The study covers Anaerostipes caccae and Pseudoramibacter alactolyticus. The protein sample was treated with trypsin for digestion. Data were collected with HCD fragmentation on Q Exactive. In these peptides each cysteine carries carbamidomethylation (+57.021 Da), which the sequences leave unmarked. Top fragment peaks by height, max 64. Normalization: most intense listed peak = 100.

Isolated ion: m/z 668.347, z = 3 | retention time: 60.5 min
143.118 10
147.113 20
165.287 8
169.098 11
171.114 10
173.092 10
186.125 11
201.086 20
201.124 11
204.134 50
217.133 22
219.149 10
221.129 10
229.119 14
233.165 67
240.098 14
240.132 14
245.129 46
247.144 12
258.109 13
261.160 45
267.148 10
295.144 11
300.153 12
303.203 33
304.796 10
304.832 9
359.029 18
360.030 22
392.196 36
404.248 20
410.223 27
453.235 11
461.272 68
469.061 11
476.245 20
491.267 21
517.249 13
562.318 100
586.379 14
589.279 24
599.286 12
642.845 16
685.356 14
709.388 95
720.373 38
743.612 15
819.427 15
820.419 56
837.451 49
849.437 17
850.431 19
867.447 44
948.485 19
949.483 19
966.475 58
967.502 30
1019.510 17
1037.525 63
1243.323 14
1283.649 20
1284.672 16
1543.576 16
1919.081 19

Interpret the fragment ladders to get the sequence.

Precursor: m/z 668.347; charge: 3+; neutral mass: 2002.019 Da.

y series, read from the C-terminus, beginning at water plus a proton (19.018):
y1 147.113: +128.095 = K
y2 204.134: +57.021 = G
y3 303.203: +99.069 = V
y4 404.248: +101.045 = T
y5 461.272: +57.024 = G
y6 562.318: +101.046 = T
y7 709.388: +147.070 = F
y8 837.451: +128.063 = Q
y9 966.475: +129.024 = E
y10 1037.525: +71.050 = A
y12 1283.649: +246.124 = a gap consistent with F + V
Intact peptide (MH+) less the final y ion: 719.38 = an unresolved gap

b fragments, read from the N-terminus, starting with one proton (1.007):
b2 261.160: +260.153 = a gap consistent with F + L/I
b4 476.245: +215.085 = a gap consistent with N + T, or Q + S
b6 720.373: +244.128 = a gap consistent with F + P, or L/I + M
b7 867.447: +147.074 = F

Given the precursor mass, the b ion at 867.447 and the y ion at 1037.525 break bonds that are 99.06 apart: V

From these steps alone: [260.153 Da][215.085 Da][244.128 Da]FVAEQFTGTVGK.

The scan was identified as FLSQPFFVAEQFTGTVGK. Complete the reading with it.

FL weighs 260.152, for the gap of 260.153.
SQ weighs 215.091, for the gap of 215.085.
PF weighs 244.121, for the gap of 244.128.
Its calculated mass is 2002.020 Da, and the precursor gives 2002.019.

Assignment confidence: 0.99
Marked peaks:
- 143.118: int. VA-28
- 147.113: y1
- 171.114: int. VA
- 173.092: int. AE-28
- 186.125: y2-18
- 201.086: int. AE
- 201.124: int. LS
- 204.134: y2
- 217.133: int. PF-28
- 219.149: int. FV-28
- 233.165: a2
- 240.098: int. EQ-18
- 245.129: int. PF
- 247.144: int. FV
- 258.109: int. EQ
- 261.160: b2
- 267.148: int. FF-28
- 295.144: int. FF
- 300.153: int. VAE
- 303.203: y3
- 392.196: int. PFF
- 404.248: y4
- 410.223: y8-18^2+
- 461.272: y5
- 476.245: b4
- 491.267: int. PFFV
- 562.318: y6
- 709.388: y7
- 720.373: b6
- 819.427: y8-18
- 820.419: y8-17
- 837.451: y8
- 849.437: b7-18
- 867.447: b7
- 948.485: b8-18
- 949.483: b8-17
- 966.475: y9
- 1019.510: y10-18
- 1037.525: y10
- 1283.649: y12